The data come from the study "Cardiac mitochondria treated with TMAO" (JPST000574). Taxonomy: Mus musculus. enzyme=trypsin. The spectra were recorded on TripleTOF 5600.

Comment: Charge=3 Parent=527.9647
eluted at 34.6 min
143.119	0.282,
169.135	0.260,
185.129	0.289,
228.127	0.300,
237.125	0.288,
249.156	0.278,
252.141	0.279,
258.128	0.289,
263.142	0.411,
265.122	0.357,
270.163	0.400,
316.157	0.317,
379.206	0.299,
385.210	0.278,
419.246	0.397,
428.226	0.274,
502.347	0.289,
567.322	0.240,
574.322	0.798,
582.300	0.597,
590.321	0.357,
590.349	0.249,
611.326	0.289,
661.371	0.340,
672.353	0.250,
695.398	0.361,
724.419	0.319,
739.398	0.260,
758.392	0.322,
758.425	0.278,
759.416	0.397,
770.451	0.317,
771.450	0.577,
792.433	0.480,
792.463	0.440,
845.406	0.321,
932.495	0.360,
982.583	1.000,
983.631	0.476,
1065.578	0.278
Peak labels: 252.141 [y4 2+], 574.322 [y5 +A], 770.451 [y7 +PV], 143.119 [a2]
Match: LGASVVGIDPVAENIK
Probability correct: 60%
Lower-ranked matches: anything else (confidence 40%)
Observed mass: 1580.872 Da